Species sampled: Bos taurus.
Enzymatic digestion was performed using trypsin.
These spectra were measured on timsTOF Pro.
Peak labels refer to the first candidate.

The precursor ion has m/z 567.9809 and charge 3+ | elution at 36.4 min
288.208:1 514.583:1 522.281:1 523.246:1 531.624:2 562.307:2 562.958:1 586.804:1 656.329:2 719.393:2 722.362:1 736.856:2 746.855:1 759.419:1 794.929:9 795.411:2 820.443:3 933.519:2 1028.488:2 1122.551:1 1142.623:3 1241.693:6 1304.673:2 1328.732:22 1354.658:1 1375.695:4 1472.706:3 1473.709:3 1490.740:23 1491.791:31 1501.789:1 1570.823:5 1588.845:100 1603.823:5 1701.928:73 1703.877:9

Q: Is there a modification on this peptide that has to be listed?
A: The answer is no.

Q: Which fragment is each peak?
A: 288.208 -> y2; 522.281 -> y8^2; 1142.623 -> y9; 1241.693 -> y10; 1328.732 -> y11; 1491.791 -> y12; 1588.845 -> y13; 794.929 -> y13^2; 1570.823 -> y13-18; 562.307 -> precursor-17^3; 1701.928 -> precursor

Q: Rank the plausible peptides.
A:
1. LPYSVVRNEQVEIR [0.99]
Probably mixed in: TLDANQEITDLESKK, charge 3, m/z 568.96; its peaks: 719.393 -> y6; 820.443 -> y7; 933.519 -> y8; 1304.673 -> y11; 1490.740 -> y13; 1603.823 -> y14